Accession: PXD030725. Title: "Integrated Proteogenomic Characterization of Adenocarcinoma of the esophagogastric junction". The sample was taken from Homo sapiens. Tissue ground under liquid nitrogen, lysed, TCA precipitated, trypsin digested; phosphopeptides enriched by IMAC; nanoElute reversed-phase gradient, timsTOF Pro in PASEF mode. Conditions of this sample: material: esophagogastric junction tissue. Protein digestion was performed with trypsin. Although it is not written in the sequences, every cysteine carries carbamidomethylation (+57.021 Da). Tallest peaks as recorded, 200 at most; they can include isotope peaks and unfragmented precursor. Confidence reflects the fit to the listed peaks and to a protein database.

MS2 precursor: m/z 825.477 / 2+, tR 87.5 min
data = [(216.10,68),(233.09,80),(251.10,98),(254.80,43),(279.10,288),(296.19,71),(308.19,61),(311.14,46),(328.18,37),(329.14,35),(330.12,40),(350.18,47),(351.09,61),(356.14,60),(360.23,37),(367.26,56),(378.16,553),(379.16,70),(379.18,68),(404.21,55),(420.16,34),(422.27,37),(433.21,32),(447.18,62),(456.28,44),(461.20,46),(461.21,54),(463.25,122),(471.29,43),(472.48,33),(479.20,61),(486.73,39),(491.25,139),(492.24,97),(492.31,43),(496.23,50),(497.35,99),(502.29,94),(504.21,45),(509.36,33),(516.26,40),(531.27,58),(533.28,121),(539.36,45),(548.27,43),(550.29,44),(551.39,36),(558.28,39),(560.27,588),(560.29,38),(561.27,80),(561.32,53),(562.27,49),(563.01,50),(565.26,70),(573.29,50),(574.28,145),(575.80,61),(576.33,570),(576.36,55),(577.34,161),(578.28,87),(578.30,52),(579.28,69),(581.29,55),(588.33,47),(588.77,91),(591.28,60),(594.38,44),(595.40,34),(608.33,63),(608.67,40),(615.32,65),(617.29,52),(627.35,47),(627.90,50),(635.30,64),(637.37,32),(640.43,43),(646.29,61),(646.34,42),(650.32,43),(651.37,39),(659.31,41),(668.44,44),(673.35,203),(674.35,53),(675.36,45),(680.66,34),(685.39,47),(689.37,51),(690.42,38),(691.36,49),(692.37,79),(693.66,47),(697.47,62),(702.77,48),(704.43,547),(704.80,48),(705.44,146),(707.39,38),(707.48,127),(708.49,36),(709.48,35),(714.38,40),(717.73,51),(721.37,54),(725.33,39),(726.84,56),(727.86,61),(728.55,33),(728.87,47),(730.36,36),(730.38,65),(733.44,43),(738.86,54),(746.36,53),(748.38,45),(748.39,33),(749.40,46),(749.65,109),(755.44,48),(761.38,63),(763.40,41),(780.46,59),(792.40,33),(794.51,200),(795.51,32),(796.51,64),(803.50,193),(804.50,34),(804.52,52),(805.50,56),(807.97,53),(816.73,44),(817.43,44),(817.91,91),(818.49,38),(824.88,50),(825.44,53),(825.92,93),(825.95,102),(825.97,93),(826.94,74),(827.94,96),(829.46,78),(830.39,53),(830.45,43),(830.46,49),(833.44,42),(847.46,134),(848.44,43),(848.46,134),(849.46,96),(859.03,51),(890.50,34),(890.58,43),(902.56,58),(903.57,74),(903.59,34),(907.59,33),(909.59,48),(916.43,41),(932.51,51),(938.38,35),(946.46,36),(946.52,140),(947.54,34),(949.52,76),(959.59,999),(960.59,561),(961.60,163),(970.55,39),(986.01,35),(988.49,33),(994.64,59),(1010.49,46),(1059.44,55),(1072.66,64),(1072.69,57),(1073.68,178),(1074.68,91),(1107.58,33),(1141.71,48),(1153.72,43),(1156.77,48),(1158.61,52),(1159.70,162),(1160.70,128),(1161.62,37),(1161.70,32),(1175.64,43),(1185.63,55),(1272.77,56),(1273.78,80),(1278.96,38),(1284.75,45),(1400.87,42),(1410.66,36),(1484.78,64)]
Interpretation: DYVISLGVVKPLLSF (firm, 99%)
PTMs: none
Backbone bonds with an ion: 10 of 14
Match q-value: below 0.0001
Precursor neutral mass: 1648.939 Da
Specificity: one end was not made by the enzyme
Residues the ladder does not order: D1-Y2, P11-L12, L13-F15
Fragment ions:
| m/z | ion |
|---|---|
| 251.10 | a2 |
| 279.10 | b2 |
| 378.16 | b3 |
| 463.25 | a4 |
| 471.29 | y9-H2O^2 |
| 491.25 | b4 |
| 550.29 | a5 |
| 560.27 | b5-H2O |
| 561.27 | b5-H2O M+1 |
| 562.27 | b5-H2O M+2 |
| 576.33 | y5 |
| 577.34 | y5 M+1 |
| 578.28 | b5 |
| 627.90 | y12-H2O^2 |
| 673.35 | b6-H2O |
| 674.35 | b6-H2O M+1 |
| 675.36 | b6-H2O M+2 |
| 690.42 | b13-H2O^2 |
| 691.36 | b6 |
| 704.43 | y6 |
| 730.38 | b7-H2O |
| 748.39 | b7 |
| 803.50 | y7 |
| 829.46 | b8-H2O |
| 830.46 | b8-H2O M+1 |
| 847.46 | b8 |
| 848.46 | b8 M+1 |
| 849.46 | b8 M+2 |
| 902.56 | y8 |
| 946.52 | b9 |
| 959.59 | y9 |
| 960.59 | y9 M+1 |
| 961.60 | y9 M+2 |
| 1072.66 | y10 |
| 1141.71 | y11-H2O |
| 1159.70 | y11 |
| 1160.70 | y11 M+1 |
| 1161.70 | y11 M+2 |
| 1272.77 | y12 |
| 1273.78 | y12 M+1 |
| 1284.75 | b12 |